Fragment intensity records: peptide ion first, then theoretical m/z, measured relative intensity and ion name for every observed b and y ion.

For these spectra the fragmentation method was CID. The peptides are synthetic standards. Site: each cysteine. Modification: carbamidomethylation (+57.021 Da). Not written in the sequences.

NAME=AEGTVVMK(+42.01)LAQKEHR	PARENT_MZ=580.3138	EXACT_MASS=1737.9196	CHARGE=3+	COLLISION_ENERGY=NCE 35
mass/charge          RelativeIntensity    ion
201.0870             60                   b2
258.1085             10                   b3
312.1779             20                   y2
359.1561             30                   b4
384.7092             10                   y6++
441.2205             20                   y3
458.2245             20                   b5
526.3040             30                   y8++
557.2930             30                   b6
569.3154             20                   y4
591.8242             90                   y9++
641.3585             290                  y10++
690.8926             130                  y11++
741.4165             50                   y12++
769.9272             1000                 y13++
834.4485             40                   y14++

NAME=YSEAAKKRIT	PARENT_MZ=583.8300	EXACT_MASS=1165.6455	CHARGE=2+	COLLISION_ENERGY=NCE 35
mass/charge          RelativeIntensity    ion
233.1496             130                  y2
251.1026             80                   b2
323.2239             30                   y5++
358.7425             100                  y6++
380.1452             90                   b3
389.2507             350                  y3
389.7083             90                   b7++
394.2610             390                  y7++
451.1823             150                  b4
458.7823             580                  y8++
467.7589             500                  b8++
502.2984             640                  y9++
517.3456             800                  y4
522.2195             100                  b5
524.3009             1000                 b9++
645.4406             570                  y5
650.3144             50                   b6
716.4777             540                  y6
778.4094             130                  b7
787.5148             410                  y7
916.5574             200                  y8
934.5105             30                   b8
1003.5895            30                   y9

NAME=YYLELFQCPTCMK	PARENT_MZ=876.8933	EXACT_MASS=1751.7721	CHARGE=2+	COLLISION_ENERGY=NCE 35
mass/charge          RelativeIntensity    ion
278.1533             10                   y2
327.1339             130                  b2
398.6612             30                   y6++
438.1839             100                  y3
440.2180             70                   b3
462.6904             20                   y7++
539.2316             40                   y4
569.2606             200                  b4
592.7667             40                   y9++
636.2844             660                  y5
657.2880             40                   y10++
682.3447             220                  b5
713.8300             310                  y11++
795.3617             120                  y12++
796.3150             960                  y6
829.4131             440                  b6
924.3736             580                  y7
957.4716             380                  b7
1071.4420            1000                 y8
1117.5023            370                  b8
1184.5261            460                  y9
1214.5551            30                   b9
1313.5687            280                  y10
1315.6028            80                   b10
1426.6527            90                   y11
1475.6334            50                   b11
1606.6738            120                  b12

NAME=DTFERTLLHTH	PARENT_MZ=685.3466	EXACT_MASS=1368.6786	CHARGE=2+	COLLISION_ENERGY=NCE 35
mass/charge          RelativeIntensity    ion
257.1244             237                  y2
310.6794             34                   y5++
325.1506             34                   b5++
361.2032             17                   y6++
375.6745             17                   b6++
394.1833             203                  y3
432.2165             34                   b7++
439.2538             85                   y7++
488.7585             34                   b8++
493.1929             68                   b4
503.7751             51                   y8++
507.2674             136                  y4
557.2880             356                  b9++
577.3093             186                  y9++
607.8118             475                  b10++
620.3515             220                  y5
627.8331             864                  y10++
649.2940             746                  b5
721.3992             102                  y6
750.3417             119                  b6
863.4258             322                  b7
877.5002             102                  y7
976.5098             1000                 b8
1006.5428            34                   y8
1113.5687            746                  b9
1153.6113            34                   y9
1214.6165            542                  b10

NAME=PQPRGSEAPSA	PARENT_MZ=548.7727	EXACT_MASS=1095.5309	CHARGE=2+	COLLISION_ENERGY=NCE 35
mass/charge          RelativeIntensity    ion
177.0870             12                   y2
226.1186             259                  b2
274.1397             370                  y3
345.1768             62                   y4
412.2065             74                   b8++
460.7329             235                  b9++
479.2725             25                   b4
500.2463             12                   y10++
504.2489             321                  b10++
752.3686             161                  b7
823.4057             926                  b8
871.4268             1000                 y9
999.4854             12                   y10

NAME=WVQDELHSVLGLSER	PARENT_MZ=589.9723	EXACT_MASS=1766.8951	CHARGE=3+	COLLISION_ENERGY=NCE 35
mass/charge          RelativeIntensity    ion
196.1004             20                   y3++
286.1550             120                  b2
304.1616             10                   y2
337.6952             80                   y6++
391.1936             70                   y3
414.2136             30                   b3
454.7167             30                   b7++
498.2327             30                   b8++
499.2749             90                   y9++
504.2776             60                   y4
529.2405             10                   b4
547.7669             80                   b9++
555.8170             110                  y10++
561.2991             290                  y5
604.3090             50                   b10++
620.3383             50                   y11++
632.8196             20                   b11++
658.2831             10                   b5
674.3832             270                  y6
677.8517             220                  y12++
689.3617             20                   b12++
732.8777             390                  b13++
741.8810             1000                 y13++
771.3672             30                   b6
773.4516             20                   y7
791.4152             170                  y14++
860.4836             40                   y8
1094.5265            20                   b9

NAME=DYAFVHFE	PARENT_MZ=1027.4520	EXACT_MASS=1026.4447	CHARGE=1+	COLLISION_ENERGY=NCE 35
mass/charge          RelativeIntensity    ion
295.1288             10                   y2
350.1347             10                   b3
432.1878             380                  y3
497.2031             40                   b4
531.2562             110                  y4
596.2715             60                   b5
678.3246             90                   y5
733.3304             650                  b6
749.3617             110                  y6
880.3988             1000                 b7
912.4250             490                  y7